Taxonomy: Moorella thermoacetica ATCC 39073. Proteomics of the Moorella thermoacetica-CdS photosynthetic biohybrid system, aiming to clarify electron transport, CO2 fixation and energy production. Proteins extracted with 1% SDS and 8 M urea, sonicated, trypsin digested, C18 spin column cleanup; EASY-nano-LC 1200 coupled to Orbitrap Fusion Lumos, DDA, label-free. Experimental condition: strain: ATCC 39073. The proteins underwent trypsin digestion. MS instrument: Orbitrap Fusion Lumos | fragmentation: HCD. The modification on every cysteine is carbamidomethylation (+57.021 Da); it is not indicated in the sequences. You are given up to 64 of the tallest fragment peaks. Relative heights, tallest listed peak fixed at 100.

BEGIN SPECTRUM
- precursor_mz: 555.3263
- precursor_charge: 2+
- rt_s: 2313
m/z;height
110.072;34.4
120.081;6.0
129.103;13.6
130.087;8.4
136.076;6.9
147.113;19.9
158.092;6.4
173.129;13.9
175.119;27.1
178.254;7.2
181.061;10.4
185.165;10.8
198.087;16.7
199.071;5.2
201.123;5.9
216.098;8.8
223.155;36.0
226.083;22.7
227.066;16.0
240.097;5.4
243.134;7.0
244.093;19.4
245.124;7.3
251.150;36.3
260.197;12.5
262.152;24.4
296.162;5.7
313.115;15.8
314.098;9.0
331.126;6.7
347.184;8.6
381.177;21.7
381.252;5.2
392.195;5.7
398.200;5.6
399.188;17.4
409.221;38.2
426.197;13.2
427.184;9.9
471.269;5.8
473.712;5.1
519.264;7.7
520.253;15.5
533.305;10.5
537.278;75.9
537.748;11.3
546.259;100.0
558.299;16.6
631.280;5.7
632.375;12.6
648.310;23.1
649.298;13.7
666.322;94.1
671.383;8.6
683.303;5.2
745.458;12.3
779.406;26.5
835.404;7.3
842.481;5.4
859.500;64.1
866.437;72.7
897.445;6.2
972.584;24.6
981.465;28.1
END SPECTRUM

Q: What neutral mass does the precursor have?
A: The value is 1108.638 Da, the product of (m/z − 1.00728) and 2.

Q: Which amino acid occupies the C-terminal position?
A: Arginine (R)

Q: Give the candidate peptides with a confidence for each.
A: HLNLVASISR, high, 99%

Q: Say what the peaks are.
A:
mz,ion
175.119,y1
262.152,y2
533.305,y5
632.375,y6
745.458,y7
859.500,y8
972.584,y9
251.150,b2
158.092,y1-NH3
245.124,y2-NH3
842.481,y8-NH3
347.184,b3-H2O
223.155,a2
110.072,imm. H
Probably co-isolated: QDSLEQFSR, charge 2, m/z 555.26; its peaks: b2 244.093, b3 331.126, y3 409.221, y4 537.278, y5 666.322, y6 779.406, y7 866.437, y8 981.465